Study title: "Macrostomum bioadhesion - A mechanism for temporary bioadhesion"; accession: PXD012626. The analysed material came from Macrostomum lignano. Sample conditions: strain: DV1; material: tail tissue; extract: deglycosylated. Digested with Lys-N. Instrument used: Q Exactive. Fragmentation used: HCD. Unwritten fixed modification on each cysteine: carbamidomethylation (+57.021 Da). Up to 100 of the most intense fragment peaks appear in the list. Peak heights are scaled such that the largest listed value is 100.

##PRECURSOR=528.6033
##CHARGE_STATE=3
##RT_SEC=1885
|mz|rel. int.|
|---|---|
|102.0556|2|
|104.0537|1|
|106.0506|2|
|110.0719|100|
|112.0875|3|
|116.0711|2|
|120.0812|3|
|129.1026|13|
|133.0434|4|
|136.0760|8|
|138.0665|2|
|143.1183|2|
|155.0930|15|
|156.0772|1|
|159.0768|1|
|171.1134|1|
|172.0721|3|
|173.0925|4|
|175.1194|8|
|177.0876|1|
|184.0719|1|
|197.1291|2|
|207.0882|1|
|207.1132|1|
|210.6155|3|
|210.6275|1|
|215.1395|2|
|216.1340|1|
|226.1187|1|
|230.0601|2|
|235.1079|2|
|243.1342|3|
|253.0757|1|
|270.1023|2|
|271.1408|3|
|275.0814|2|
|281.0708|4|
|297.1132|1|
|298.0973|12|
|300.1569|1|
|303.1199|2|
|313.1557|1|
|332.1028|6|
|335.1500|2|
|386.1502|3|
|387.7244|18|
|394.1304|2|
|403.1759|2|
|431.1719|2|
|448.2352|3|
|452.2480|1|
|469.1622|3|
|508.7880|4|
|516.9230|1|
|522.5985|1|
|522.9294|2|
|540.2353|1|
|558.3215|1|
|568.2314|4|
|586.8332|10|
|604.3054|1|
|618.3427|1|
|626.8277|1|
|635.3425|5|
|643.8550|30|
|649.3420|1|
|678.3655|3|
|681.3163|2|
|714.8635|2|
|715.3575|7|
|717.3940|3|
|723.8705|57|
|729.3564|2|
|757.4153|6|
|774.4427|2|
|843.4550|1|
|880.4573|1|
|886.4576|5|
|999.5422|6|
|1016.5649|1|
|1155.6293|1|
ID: HCNGVLEGIRICR
Probability: 99%
Mods: only the fixed ones; Molecular formula: C64H110N24O19S2; Mass error: +3.8 ppm; Matched intensity: 77%; Backbone bonds with an ion: 10 of 12; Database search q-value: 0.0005; Peptide ends: one end was not made by the enzyme; Residues the ladder does not order: G8-R10
Fragment annotation:
Imm-H 110.0719
y12++ 723.8705
y11++ 643.8550
y6++ 387.7244
b2+ 298.0973
y10++ 586.8332
y1+ 175.1194
y12-NH3++ 715.3575
y6-NH3+ 757.4153
int CNG 332.1028
y8-NH3+ 999.5422
y7-NH3+ 886.4576
y11-NH3++ 635.3425
b5+ 568.2314
y8++ 508.7880
Imm-C(cam) 133.0434
int NG 172.0721
int NGV 271.1408
b4+ 469.1622
y3+ 448.2352
Imm-R-NH3 112.0875
int LE 243.1342
int CN 275.0814
a2+ 270.1023
Imm-E 102.0556
y2+ 335.1500
int LE-CO 215.1395
b3-H2O+ 394.1304
y12-H2O++ 714.8635
b6+ 681.3163
int CNGV 431.1719
int GI-CO 143.1183
precursor-NH3+++ 522.9294
y6+ 774.4427
y10-NH3+ 1155.6293
a5+ 540.2353
y9++ 558.3215
int GI 171.1134
y8+ 1016.5649
precursor-H2O+++ 522.5985
int LEG 300.1569
y7++ 452.2480